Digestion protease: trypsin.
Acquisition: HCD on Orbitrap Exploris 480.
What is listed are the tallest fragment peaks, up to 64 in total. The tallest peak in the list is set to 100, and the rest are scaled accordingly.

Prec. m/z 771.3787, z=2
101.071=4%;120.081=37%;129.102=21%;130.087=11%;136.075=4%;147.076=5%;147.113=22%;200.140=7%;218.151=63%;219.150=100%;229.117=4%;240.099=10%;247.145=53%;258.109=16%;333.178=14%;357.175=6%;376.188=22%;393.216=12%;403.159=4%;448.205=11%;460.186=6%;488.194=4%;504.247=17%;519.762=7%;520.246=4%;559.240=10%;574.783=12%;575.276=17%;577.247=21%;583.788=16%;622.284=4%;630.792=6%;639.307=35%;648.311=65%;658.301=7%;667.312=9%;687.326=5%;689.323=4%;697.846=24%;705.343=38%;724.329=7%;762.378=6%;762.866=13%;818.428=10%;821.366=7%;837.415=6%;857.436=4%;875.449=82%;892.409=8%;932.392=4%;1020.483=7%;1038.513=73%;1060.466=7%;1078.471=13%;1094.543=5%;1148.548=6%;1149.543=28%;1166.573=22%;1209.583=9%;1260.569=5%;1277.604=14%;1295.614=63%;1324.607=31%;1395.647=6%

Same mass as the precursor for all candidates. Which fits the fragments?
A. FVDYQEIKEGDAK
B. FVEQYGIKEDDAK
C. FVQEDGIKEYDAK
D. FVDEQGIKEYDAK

Answer: B, FVEQYGIKEDDAK.

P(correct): 99%
Labelled peaks: 147.11 y1 +K; 218.15 y2 +A; 333.18 y3 +D; 448.21 y4 +D; 577.25 y5 +E; 705.34 y6 +K; 818.43 y7 +I; 875.45 y8 +G; 1038.51 y9 +Y; 519.76 y9^2; 1166.57 y10 +Q; 583.79 y10^2; 1295.61 y11 +E; 648.31 y11^2; 697.85 y12^2 +V; 247.15 b2 +FV; 376.19 b3 +E; 504.25 b4 +Q; 667.31 b5 +Y; 724.33 b6 +G; 837.42 b7 +I; 1209.58 b10 +KED; 1324.61 b11 +D; 1395.65 b12 +A; 129.10 y1-18; 130.09 y1-17; 200.14 y2-18; 559.24 y5-18; 687.33 y6-18; 857.44 y8-18; 1149.54 y10-17; 574.78 y10-18^2; 575.28 y10-17^2; 1277.60 y11-18; 639.31 y11-18^2; 689.32 b12-18^2; 219.15 a2; 762.38 prec-18^2; 762.87 prec-17^2; 229.12 int. VE; 240.10 int. EQ-18; 258.11 int. EQ; 357.18 int. VEQ; 101.07 imm. Q; 120.08 imm. F; 136.08 imm. Y